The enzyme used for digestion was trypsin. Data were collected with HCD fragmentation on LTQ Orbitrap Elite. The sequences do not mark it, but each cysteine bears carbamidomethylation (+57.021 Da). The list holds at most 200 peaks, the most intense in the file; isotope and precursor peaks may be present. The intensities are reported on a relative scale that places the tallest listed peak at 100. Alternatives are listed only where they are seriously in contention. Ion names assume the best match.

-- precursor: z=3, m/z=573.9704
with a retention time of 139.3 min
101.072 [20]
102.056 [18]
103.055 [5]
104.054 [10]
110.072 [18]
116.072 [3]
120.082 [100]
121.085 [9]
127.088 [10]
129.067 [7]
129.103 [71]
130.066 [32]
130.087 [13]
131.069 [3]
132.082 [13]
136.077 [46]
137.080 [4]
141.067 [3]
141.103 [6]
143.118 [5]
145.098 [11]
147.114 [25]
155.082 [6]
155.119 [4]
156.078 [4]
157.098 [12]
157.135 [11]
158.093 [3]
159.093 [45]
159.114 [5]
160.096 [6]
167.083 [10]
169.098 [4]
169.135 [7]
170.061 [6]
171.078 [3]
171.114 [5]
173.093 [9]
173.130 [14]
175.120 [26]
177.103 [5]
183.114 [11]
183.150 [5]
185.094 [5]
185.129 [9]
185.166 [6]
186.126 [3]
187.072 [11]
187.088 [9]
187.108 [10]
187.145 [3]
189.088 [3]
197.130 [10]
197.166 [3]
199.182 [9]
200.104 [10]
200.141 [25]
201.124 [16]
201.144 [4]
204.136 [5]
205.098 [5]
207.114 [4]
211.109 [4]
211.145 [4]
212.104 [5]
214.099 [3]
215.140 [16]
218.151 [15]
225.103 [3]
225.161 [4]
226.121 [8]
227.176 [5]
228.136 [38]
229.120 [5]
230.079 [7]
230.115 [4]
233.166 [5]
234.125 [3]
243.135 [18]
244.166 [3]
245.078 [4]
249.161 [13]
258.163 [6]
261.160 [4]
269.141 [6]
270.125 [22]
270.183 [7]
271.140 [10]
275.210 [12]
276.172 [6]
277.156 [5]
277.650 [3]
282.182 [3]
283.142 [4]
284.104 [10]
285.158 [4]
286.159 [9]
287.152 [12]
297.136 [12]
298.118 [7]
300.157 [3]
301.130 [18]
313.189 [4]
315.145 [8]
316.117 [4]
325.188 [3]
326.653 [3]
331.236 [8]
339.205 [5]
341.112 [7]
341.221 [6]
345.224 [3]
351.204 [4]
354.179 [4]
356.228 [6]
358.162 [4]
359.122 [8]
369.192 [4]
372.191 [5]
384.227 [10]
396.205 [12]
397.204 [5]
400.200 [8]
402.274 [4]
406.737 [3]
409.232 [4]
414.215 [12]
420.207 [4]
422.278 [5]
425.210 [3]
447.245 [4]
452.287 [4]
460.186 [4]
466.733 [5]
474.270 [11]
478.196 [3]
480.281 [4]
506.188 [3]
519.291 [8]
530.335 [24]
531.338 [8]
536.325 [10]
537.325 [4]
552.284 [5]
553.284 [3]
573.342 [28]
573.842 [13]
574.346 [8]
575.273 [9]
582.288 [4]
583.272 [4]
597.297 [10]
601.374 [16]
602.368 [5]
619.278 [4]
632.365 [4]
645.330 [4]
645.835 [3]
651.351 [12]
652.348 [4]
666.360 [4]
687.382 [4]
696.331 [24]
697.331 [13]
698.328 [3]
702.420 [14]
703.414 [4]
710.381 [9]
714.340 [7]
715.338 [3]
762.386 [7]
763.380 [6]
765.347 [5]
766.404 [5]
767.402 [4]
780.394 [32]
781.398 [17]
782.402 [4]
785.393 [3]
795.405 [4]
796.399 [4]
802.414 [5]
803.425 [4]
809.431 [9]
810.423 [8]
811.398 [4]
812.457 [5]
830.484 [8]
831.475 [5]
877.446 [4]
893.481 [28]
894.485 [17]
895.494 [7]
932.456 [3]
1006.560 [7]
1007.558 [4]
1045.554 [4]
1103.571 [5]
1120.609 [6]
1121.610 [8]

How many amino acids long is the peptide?
Its length is 13 residues.

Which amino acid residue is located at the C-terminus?
Lysine, i.e. K.

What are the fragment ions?
y1 (147.114), y2 (275.210), y3 (422.278), y4 (536.325), y5 (651.351), y6 (780.394), y7 (893.481), y7²⁺ (447.245), y8 (1006.560), y9 (1120.609), b2 (315.145), b3 (414.215), b5 (714.340), y1-H2O (129.103), y1-NH3 (130.087), y4-NH3 (519.291), y6-H2O (762.386), y9-NH3 (1103.571), y10-NH3²⁺ (645.330), b2-H2O (297.136), b2-NH3 (298.118), b3-H2O (396.205), b4-H2O (582.288), b4-NH3 (583.272), b5-H2O (696.331), a1 (101.072), a2 (287.152), internal-EDN-H2O (341.112), internal-NIL (341.221), internal-LED (358.162), internal-EDN (359.122), internal-VWN (400.200), internal-EDNF (506.188), immonium E (102.056), immonium F (120.082), immonium W (159.093), immonium F 13C (121.085), immonium W 13C (160.096), y4 13C (537.325), y10-NH3²⁺ 13C (645.835), b5-H2O 13C (697.331), b5-H2O 13C2 (698.328), b5 13C (715.338), y6 13C (781.398), y6 13C2 (782.402), y7 13C (894.485), y7 13C2 (895.494), y8 13C (1007.558)

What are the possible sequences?
  QWVWNILEDNFKK (prob. 99%)
Likely also present: GVINIVSGFGATAGAAIAK/3 at m/z 573.00, with b2 (157.098), y2 (218.151), b3 (270.183), y3 (331.236), b4 (384.227), y4 (402.274), y6 (530.335), y7 (601.374), y8 (702.420), y10 (830.484), y13 (1121.610)